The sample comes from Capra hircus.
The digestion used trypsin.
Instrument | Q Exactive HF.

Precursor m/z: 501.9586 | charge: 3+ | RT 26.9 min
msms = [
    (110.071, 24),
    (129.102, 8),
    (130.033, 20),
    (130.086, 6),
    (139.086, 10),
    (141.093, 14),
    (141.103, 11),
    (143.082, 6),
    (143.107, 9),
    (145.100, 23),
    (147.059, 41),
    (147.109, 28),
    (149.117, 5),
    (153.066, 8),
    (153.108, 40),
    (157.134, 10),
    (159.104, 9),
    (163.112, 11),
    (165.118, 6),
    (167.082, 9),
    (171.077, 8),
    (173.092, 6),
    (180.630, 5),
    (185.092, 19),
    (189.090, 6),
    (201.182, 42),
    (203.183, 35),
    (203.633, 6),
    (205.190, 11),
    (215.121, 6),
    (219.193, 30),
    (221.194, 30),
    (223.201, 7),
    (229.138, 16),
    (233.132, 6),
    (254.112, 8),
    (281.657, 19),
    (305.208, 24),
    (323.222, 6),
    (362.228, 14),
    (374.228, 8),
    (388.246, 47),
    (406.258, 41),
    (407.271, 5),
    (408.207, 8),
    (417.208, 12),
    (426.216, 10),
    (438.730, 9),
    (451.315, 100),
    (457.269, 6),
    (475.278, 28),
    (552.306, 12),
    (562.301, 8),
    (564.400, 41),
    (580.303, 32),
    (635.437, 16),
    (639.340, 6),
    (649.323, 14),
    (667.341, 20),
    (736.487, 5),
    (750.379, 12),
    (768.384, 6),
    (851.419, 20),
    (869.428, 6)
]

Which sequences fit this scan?
(+304.21)-TC(+71.04)STTALK(+304.21)
Confidence: strong, 90%

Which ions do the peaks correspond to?
451.315,y1 +K(+304.21)
564.400,y2 +L
635.437,y3 +A
736.487,y4 +T
406.258,b1 +(+304.21)-T
580.303,b2 +C(+71.04)
667.341,b3 +S
768.384,b4 +T
869.428,b5 +T
562.301,b2-H2O
649.323,b3-H2O
750.379,b4-H2O
851.419,b5-H2O
552.306,a2
639.340,a3

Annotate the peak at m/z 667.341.
What appears at m/z 667.341 is b3, namely the first 3 residues (TCS), charge 1+.

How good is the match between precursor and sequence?
Theoretical m/z = 501.9602, thus error = -3.2 ppm.

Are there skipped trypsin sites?
Missed cleavages: none.